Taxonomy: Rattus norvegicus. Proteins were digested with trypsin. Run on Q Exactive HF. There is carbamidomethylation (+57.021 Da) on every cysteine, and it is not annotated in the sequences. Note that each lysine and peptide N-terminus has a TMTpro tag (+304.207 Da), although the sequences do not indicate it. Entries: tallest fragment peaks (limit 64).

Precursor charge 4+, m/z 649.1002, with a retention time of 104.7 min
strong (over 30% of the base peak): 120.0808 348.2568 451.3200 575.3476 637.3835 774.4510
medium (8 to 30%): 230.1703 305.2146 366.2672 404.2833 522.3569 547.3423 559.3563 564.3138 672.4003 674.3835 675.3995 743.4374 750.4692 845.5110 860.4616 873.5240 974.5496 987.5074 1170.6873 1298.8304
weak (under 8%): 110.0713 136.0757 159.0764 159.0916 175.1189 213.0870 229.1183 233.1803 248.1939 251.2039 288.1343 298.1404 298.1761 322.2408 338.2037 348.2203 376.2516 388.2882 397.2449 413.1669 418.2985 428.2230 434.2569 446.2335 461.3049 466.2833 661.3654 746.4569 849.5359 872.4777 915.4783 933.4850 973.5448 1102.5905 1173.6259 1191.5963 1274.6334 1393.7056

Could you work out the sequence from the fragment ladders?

For precursor m/z 649.1002 and charge 4+: neutral mass 2592.372 Da.

y ions read from the C-terminal end; the starting point is water plus a proton (19.018):
y1 451.3200: +432.3022 = K(+304.21)
y2 522.3569: +71.0369 = A
y3 637.3835: +115.0266 = D
y4 750.4692: +113.0857 = L/I
y5 849.5359: +99.0667 = V
Whole peptide (MH+) minus the last y ion: 1743.84 = residues not identified by this step

Starting from a proton (1.007), the b series reads from the N-terminus:
b1 404.2833: +403.2760 = V with the terminal +304.21
b2 461.3049: +57.0216 = G
b3 575.3476: +114.0427 = N
b4 672.4003: +97.0527 = P
b5 743.4374: +71.0371 = A
b6 872.4777: +129.0403 = E
b7 987.5074: +115.0297 = D
b9 1191.5963: +204.0889 = possibly F + G (order not shown)

Between the cleavages of b 1191.5963 and y 849.5359, by the precursor mass: 553.25 = residues not identified by this step

These steps get as far as VGNPAED<gap 204.0889><gap 553.25>VLDAK, leaving the gaps open. Mass does not tell L from I, so L stands for either.

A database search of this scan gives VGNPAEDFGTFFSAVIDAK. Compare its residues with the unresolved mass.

- FG: calculated 204.090, observed 204.0889
- TFFSA: calculated 553.254, observed 553.25
Its calculated mass is 2592.372 Da, and the precursor gives 2592.372.

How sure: 99%
Fragment assignments: 120.0808 imm(F), 159.0764 internal-GT, 229.1183 internal-ID, 298.1404 internal-PAE, 305.2146 cleaved tag, 404.2833 b1, 413.1669 internal-PAED, 451.3200 y1, 461.3049 b2, 522.3569 y2, 575.3476 b3, 637.3835 y3, 672.4003 b4, 743.4374 b5, 750.4692 y4, 849.5359 y5, 872.4777 b6, 987.5074 b7, 1191.5963 b9, 1274.6334 b10-H2O